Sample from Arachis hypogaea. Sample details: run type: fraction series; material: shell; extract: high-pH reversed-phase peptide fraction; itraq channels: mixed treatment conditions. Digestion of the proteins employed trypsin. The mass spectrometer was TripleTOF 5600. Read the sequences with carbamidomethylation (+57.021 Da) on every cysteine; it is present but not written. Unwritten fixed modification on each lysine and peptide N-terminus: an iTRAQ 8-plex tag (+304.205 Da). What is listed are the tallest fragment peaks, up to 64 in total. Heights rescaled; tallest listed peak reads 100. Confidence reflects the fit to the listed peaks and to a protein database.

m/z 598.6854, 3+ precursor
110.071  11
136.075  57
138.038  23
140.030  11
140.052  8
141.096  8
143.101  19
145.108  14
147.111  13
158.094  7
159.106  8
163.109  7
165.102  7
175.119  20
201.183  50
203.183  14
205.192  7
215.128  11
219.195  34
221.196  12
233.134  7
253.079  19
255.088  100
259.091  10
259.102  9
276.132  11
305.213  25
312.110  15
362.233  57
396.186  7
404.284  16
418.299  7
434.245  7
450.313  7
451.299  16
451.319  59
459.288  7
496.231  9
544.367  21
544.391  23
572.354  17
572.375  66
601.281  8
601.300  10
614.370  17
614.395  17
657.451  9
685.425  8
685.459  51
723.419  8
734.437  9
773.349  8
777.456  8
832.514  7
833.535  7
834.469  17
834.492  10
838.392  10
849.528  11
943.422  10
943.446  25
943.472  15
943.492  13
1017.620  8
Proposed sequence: GPIIFQGYYK, 0.99
PTMs: only the fixed ones
Chemical formula: C73[13C]14H132N18[15N]2O20
Share of listed intensity explained: 35%
Bond coverage: 9 of 9
Residues the ladder does not order: none
Fragment annotation:
451.319,y1
614.370,y2
777.456,y3
834.469,y4
362.233,b1
459.288,b2
572.375,b3
685.459,b4
832.514,b5
1017.620,b7
544.367,a3
136.075,imm. Y
305.213,cleaved tag